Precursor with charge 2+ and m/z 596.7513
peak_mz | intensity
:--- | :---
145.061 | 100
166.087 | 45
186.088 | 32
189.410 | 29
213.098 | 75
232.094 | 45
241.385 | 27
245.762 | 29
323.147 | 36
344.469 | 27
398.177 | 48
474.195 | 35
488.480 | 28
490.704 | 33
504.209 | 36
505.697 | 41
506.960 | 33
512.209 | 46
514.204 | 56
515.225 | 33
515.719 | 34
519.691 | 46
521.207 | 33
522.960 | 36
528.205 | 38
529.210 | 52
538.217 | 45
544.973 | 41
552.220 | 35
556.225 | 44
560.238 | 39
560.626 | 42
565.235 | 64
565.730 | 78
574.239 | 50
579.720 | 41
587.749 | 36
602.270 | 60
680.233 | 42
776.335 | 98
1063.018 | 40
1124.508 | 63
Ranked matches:
1. SGSGQSSGFGQHG (confidence 99%)
Modified residues: none; Elemental formula: C47H69N17O20; Share of listed intensity explained: 30%; From protein: Filaggrin-2 (FLG2, Q5D862); Organism: Homo sapiens; Order not shown by the fragments: S1-G2, G4-Q5, G8-F9, G10-Q11, H12-G13
Fragment assignments: 145.061 [b2] | 213.098 [y2] | 232.094 [b3] | 323.147 [y3-H2O] | 398.177 [y4] | 504.209 [b6] | 515.719 [y11-H2O++] | 587.749 [prec-H2O++] | 602.270 [y6] | 776.335 [y8]

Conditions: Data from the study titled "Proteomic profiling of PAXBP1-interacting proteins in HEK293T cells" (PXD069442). Sample source (organism): Homo sapiens. The study maps the protein interaction network of the spliceosome assembly factor PAXBP1 in HEK293T cells to understand how it mediates spliceosome assembly and alternative splicing. Coomassie-stained gel slices destained, reduced (DTT), alkylated (iodoacetamide), trypsin-digested overnight; peptides on Acclaim PepMap C18 nano-column, EASY-nLC 1200, Orbitrap Exploris 480 with FAIMS (CV -45 V), DDA, HCD NCE 29%. Digested with trypsin. Which fragmentation method? HCD.